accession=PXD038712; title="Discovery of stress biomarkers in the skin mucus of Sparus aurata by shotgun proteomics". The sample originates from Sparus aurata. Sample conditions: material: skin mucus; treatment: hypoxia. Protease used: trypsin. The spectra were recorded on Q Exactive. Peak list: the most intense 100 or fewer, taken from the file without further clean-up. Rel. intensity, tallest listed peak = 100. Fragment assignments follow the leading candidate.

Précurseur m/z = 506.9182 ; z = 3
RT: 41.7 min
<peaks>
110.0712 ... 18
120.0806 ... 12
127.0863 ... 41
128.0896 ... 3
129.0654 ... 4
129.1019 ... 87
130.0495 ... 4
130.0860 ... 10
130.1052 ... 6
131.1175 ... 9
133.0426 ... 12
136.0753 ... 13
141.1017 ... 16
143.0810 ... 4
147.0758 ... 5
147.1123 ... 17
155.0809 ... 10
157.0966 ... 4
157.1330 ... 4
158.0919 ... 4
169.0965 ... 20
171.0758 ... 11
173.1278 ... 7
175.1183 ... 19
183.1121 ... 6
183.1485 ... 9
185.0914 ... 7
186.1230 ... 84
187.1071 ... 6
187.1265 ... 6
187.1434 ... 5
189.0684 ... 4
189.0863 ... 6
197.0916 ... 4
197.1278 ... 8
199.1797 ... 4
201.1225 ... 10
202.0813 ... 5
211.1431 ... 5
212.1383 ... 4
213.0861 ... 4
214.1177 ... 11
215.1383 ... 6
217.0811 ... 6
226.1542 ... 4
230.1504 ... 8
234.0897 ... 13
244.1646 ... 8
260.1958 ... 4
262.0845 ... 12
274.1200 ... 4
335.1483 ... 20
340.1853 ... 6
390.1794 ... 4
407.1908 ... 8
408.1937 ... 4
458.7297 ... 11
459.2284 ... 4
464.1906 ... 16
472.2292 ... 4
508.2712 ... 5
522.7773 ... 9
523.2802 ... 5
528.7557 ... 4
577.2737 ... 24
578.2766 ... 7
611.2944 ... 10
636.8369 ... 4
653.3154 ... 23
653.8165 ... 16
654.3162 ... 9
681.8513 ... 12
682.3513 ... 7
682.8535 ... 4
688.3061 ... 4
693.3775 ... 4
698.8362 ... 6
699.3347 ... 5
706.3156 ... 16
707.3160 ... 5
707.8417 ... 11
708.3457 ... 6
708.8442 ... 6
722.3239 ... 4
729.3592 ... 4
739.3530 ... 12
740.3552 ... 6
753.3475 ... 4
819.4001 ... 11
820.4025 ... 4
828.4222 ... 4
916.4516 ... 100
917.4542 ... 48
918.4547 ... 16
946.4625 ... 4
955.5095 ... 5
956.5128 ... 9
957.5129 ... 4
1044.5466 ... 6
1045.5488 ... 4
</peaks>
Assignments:
- 175.1183: y1 +R
- 335.1483: y2 +C(cam)
- 464.1906: y3 +E
- 577.2737: y4 +I
- 706.3156: y5 +E
- 819.4001: y6 +L
- 916.4516: y7 +P
- 458.7297: y7^2
- 1044.5466: y8 +K
- 522.7773: y8^2
- 653.3154: y10^2 +C(cam)T
- 214.1177: b2 +NV
- 158.0919: y1-NH3
- 688.3061: y5-H2O
- 197.0916: b2-NH3
- 186.1230: a2
- 340.1853: internal-PLE
- 390.1794: internal-C(cam)TK
- 133.0426: immonium C(cam)
- 187.1265: a2 13C
- 459.2284: y7^2 13C
- 523.2802: y8^2 13C
- 578.2766: y4 13C
- 653.8165: y10^2 13C
- 654.3162: y10^2 13C2
- 707.3160: y5 13C
- 820.4025: y6 13C
- 917.4542: y7 13C
- 918.4547: y7 13C2
- 1045.5488: y8 13C
Proposed sequence: NVC(cam)TKPLEIEC(cam)R (99%)
Mods: carbamidomethylation on C3 and carbamidomethylation on C11 | Error: -0.2 ppm | Explained intensity: 46% | Order taken from the database: N1-V2, C3-T4